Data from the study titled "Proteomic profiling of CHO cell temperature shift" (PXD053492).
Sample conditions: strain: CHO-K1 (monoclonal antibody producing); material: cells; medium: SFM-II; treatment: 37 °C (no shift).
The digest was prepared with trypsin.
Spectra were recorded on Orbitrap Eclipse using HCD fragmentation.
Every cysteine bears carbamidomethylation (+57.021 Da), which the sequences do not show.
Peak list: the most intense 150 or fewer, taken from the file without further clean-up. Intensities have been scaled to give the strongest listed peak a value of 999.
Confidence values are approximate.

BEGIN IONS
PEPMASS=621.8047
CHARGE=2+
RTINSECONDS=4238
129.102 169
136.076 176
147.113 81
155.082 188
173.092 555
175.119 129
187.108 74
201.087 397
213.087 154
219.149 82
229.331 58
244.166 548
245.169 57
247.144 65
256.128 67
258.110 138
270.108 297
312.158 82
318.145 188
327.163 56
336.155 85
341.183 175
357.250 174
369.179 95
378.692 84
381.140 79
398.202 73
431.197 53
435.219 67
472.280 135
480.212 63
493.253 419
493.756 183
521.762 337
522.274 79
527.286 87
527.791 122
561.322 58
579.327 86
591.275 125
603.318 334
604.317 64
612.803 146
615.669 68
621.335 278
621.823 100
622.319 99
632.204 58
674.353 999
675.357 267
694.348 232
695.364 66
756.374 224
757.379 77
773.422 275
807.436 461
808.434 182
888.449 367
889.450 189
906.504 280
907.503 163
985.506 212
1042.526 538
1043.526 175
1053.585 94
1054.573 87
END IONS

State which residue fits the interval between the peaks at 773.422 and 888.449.
The spacing comes out at 115.027. That corresponds to aspartate (D), residue mass 115.027.

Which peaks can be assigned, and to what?
y6 674.353 | a2 173.092 | y2 244.166 | y10 1042.526 | y9^2+ 493.253 | b2 201.087 | y8 888.449 | y10^2+ 521.762 | y5 603.318 | int(GPD) 270.108 | y7 773.422 | y6 13C 675.357 | y9 985.506 | y8 13C 889.450 | int(GP) 155.082 | y9^2+ 13C 493.756 | y10 13C 1043.526 | y3 357.250 | y1-18 129.102 | int(PD) 213.087 | precursor-18^2+ 612.803 | b3 258.110 | y4 472.280 | int(GPDV) 369.179 | int(PDV) 312.158 | y1 147.113 | y5 13C 604.317 | y2 13C 245.169 | int(AMDL) 431.197

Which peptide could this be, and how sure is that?
AEGPDVAMDLPK
P(correct): 99%
Another precursor seems to contribute: STFVLDEFKR (2+), giving y1 175.119 | b3 336.155 | y4 579.327 | y5 694.348 | y6 807.436 | y7 906.504